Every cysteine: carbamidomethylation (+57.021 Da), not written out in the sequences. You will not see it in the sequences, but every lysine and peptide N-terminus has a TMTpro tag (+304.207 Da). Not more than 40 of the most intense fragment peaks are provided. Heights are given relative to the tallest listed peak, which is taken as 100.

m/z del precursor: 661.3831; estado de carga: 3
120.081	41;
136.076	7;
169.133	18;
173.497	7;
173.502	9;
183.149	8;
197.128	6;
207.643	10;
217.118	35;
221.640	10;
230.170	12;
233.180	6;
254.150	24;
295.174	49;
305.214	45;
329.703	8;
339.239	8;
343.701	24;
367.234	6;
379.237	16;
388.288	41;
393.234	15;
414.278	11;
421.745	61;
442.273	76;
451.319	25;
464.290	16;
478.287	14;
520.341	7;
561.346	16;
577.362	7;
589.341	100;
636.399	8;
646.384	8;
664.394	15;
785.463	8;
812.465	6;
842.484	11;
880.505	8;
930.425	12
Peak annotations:
mz,ion
217.118,y2
880.505,y6
442.273,b1
221.640,b1(2+)
589.341,b2
295.174,b2(2+)
343.701,b3(2+)
785.463,b4
393.234,b4(2+)
842.484,b5
421.745,b5(2+)
478.287,b6(2+)
414.278,a1
561.346,a2
169.133,int PV-28
197.128,int PV
254.150,int PVG
367.234,int PVGL
520.341,int SK
577.362,int GSK
664.394,int SGSK
120.081,imm. F
305.214,intact tag
Top candidate: HFPVGLFSGSKPT 0.99
Modifications: only the fixed ones; Formula: C81[13C]14H146N18[15N]4O23; Theoretical neutral mass: 1981.1282 Da; Mass error: -0.4 ppm; Explained intensity: 75%; Cleavages seen: 8 of 12; Neutral mass: 1981.127 Da; Stretches of unproven order: S8-K11, P12-T13

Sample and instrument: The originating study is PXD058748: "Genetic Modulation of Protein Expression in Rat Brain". The biological material was derived from Rattus norvegicus. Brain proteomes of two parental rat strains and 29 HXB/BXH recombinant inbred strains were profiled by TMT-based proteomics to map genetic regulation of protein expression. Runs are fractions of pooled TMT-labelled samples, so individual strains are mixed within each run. Sample conditions: material: whole brain. The digestion used trypsin. Spectra from Orbitrap Fusion, fragmentation method HCD.